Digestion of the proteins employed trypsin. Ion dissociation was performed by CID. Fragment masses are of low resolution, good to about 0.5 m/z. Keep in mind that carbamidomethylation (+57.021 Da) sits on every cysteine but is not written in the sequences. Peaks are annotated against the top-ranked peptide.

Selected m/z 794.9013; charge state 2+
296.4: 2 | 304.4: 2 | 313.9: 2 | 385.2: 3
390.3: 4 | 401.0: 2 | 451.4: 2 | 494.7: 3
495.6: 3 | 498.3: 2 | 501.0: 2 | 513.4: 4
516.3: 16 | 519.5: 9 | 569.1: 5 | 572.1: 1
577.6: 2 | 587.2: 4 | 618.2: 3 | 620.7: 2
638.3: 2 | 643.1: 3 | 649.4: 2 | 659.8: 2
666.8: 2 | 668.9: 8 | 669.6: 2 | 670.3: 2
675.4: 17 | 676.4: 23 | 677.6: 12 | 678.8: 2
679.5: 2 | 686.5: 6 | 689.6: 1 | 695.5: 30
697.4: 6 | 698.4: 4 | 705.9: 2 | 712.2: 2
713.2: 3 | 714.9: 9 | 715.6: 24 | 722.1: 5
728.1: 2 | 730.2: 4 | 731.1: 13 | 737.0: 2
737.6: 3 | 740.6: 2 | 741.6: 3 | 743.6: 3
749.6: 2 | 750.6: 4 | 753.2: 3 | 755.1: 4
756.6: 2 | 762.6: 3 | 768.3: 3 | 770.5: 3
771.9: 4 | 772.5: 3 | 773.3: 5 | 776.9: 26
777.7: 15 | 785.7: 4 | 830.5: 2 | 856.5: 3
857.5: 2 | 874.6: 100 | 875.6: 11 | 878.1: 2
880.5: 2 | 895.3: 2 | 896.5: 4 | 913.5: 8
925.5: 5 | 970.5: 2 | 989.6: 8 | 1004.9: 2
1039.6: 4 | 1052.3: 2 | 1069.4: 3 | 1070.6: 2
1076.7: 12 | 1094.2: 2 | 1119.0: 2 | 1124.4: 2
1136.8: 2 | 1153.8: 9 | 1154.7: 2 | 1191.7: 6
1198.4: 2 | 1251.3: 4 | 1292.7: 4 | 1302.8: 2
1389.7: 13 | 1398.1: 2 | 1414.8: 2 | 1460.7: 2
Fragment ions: [(451.4, "y3"), (513.4, "b5"), (676.4, "y5"), (677.6, "y5 13C"), (695.5, "y12²⁺"), (697.4, "b7-H2O"), (715.6, "b7"), (731.1, "y13²⁺"), (856.5, "y7-H2O"), (874.6, "y7"), (875.6, "y7 13C"), (896.5, "b9-NH3"), (913.5, "b9"), (989.6, "y8"), (1076.7, "y9"), (1191.7, "y10"), (1292.7, "y11"), (1389.7, "y12"), (1460.7, "y13")]
Candidate: KAPTDSDPTPQLYR, 99%
Monoisotopic mass: 1587.7893 Da; Precursor error: -0.8 ppm; Intensity explained: 49%; Bond coverage: 9 of 13; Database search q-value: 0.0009; Stretches of unproven order: P8-T9, P10-Q11, L12-R14